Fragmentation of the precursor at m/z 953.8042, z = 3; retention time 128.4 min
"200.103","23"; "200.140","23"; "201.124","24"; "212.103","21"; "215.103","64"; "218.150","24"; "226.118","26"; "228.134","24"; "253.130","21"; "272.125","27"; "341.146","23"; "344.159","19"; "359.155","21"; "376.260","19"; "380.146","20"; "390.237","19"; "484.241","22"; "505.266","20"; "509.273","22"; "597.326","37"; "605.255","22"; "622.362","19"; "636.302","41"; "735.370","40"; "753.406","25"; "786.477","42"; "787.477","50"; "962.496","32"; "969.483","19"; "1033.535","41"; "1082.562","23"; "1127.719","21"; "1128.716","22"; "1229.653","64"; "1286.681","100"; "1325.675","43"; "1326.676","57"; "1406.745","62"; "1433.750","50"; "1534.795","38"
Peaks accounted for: 1286.68 y12, 1229.65 y11, 215.10 b2, 1433.75 y13, 636.30 y5, 1033.54 y9, 735.37 y6, 1534.80 y14, 962.50 y8, 272.13 b3, 201.12 LS internal, 228.13 NI internal, 341.15 b4-H2O, 200.14 NI-CO internal, 200.10 AQ internal, 359.16 b4, 380.15 SEY internal, 505.27 y4, 344.16 GSAQ internal, 390.24 y3
Assignment: DVGSAQLSEYFQTFGPVANIVMDKDK
Confidence in the match: 99%
Modifications: none
Chemical formula: C127H195N31O42S
Theoretical neutral mass: 2858.3797 Da
Precursor mass error: +3.9 ppm
Cleavages seen: 13 of 25
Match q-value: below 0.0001
Protein match: Speckle targeted PIP5K1A-regulated poly(A) polymerase (Tut1, Q8R3F9)
Residues: 66-91
Protein's organism: Mus musculus
Stretches of unproven order: D1-V2, A5-Q12, P16-V17, N19-I20, K24-K26

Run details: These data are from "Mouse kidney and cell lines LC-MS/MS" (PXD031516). The sample is from Mus musculus. Conditions of this sample: genotype: wild type. Peptides were produced with trypsin as the protease. Fragment ions were generated by HCD.